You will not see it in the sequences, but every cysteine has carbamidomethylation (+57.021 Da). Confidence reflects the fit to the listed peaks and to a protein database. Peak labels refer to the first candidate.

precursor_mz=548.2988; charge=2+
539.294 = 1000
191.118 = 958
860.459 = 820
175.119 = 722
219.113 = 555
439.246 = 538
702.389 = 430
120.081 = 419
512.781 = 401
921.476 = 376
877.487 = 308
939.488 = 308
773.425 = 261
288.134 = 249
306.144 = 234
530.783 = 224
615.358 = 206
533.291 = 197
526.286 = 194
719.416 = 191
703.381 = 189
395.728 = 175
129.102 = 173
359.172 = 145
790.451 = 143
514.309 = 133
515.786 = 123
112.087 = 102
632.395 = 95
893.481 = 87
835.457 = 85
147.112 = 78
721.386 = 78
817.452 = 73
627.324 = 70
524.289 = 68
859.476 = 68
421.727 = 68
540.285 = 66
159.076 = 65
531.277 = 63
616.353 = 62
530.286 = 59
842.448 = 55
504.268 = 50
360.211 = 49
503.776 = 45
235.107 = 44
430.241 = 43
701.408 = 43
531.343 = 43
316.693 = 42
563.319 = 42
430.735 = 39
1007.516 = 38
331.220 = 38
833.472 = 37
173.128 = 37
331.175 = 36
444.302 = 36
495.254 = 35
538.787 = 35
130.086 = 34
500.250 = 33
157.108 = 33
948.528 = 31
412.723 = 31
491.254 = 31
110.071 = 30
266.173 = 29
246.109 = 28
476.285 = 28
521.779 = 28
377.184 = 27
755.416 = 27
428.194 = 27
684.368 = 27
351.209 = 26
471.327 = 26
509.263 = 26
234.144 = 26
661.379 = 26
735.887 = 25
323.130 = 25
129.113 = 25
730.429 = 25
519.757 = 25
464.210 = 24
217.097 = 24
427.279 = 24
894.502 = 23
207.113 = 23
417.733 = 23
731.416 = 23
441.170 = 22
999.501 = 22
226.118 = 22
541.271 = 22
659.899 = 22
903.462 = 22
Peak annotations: 112.087 is immonium R-17, 120.081 is immonium F, 129.113 is immonium R, 157.108 is y1-18, 159.076 is internal-SA, 175.119 is y1, 191.118 is a2, 207.113 is internal-FS-28, 217.097 is internal-FS-18, 219.113 is b2, 235.107 is internal-FS, 246.109 is internal-SAS, 288.134 is b3-18, 306.144 is b3, 316.693 is y5^2, 331.220 is y2, 351.209 is y6-18^2, 359.172 is b4-18, 360.211 is y6^2, 377.184 is b4, 395.728 is y7^2, 427.279 is y3-17, 430.241 is y8-18^2, 430.735 is y8-17^2, 439.246 is y8^2, 444.302 is y3, 464.210 is b5, 503.776 is y9-18^2, 504.268 is y9-17^2, 512.781 is y9^2, 514.309 is y4-17, 531.343 is y4, 539.294 is parent-18^2, 615.358 is y5-17, 701.408 is y6-18, 702.389 is y6-17, 719.416 is y6, 773.425 is y7-17, 790.451 is y7, 859.476 is y8-18, 860.459 is y8-17, 877.487 is y8, 893.481 is a9, 903.462 is b9-18, 921.476 is b9, 1007.516 is y9-17
What it could be:
  AFSASTSLRR (prob. 0.99)
Molecular formula: C46H78N16O15
Theoretical neutral mass: 1094.5833 Da
Matched intensity: 74%
Bonds covered: 9 of 9
Order taken from the database: none

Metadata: Conditions of this sample: run type: standard. For these spectra the fragmentation method was HCD. Origin: chemical peptide synthesis.